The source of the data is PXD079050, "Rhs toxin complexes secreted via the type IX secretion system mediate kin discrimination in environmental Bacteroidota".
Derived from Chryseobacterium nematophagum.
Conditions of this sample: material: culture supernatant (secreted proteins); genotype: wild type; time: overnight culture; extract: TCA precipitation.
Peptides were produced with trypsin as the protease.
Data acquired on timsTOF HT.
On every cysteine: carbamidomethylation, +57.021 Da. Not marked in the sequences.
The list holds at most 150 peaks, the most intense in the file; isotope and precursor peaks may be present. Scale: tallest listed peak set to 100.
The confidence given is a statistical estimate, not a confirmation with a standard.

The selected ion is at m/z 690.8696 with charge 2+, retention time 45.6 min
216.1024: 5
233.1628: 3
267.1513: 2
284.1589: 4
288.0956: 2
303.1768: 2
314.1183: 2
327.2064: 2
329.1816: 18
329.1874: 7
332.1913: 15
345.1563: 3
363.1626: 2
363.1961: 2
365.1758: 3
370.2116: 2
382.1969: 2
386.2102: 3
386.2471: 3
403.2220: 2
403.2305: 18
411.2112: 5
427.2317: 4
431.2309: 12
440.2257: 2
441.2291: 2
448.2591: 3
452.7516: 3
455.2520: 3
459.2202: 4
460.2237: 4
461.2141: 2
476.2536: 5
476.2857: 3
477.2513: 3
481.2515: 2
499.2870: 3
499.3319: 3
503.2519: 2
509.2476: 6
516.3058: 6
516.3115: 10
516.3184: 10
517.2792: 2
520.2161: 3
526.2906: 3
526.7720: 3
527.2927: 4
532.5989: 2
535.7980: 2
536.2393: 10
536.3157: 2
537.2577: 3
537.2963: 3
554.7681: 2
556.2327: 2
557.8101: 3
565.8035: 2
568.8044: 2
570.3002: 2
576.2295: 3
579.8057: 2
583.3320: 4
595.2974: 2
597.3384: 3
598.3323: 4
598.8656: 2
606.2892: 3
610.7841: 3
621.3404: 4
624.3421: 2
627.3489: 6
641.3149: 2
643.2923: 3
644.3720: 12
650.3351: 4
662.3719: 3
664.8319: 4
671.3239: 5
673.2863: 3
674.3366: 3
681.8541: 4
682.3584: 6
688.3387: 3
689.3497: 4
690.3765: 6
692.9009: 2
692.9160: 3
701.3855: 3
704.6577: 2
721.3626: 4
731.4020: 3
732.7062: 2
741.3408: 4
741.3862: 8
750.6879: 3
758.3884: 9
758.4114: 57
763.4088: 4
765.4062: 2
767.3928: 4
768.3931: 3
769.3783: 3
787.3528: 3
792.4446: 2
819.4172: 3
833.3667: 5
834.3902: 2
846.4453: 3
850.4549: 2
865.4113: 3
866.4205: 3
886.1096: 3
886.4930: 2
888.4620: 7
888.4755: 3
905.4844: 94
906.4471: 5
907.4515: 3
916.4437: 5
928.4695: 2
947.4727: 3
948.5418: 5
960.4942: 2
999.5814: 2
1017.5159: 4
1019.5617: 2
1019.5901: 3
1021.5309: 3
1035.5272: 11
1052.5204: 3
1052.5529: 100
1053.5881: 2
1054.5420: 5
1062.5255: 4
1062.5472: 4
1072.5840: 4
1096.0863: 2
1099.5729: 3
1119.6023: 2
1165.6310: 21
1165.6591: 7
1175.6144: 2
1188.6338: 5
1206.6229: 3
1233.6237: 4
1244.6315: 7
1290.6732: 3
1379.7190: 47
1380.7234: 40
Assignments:
329.1816,b3
332.1913,y3
386.2102,y4-NH3
403.2305,y4
427.2317,int(NQLA)
459.2202,b4-NH3
476.2536,b4
499.2870,y5-NH3
516.3115,y5
526.7720,y9(2+)
583.3320,y10(2+)
606.2892,b5-NH3
627.3489,y6-NH3
644.3720,y6
681.8541,precursor-H2O(2+)
682.3584,precursor-NH3(2+)
741.3862,y7-NH3
758.4114,y7
865.4113,b7
866.4205,b7 M+1
888.4620,y8-NH3
905.4844,y8
960.4942,b8-H2O
1035.5272,y9-NH3
1052.5529,y9
1165.6310,y10
1380.7234,precursor
Peptide: TNIFFNQLANAK (prob. 99%)
Monoisotopic mass: 1379.7197 Da
Error: +3.5 ppm
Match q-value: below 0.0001
Precursor neutral mass: 1379.725 Da
Order not shown by the fragments: T1-N2, N10-K12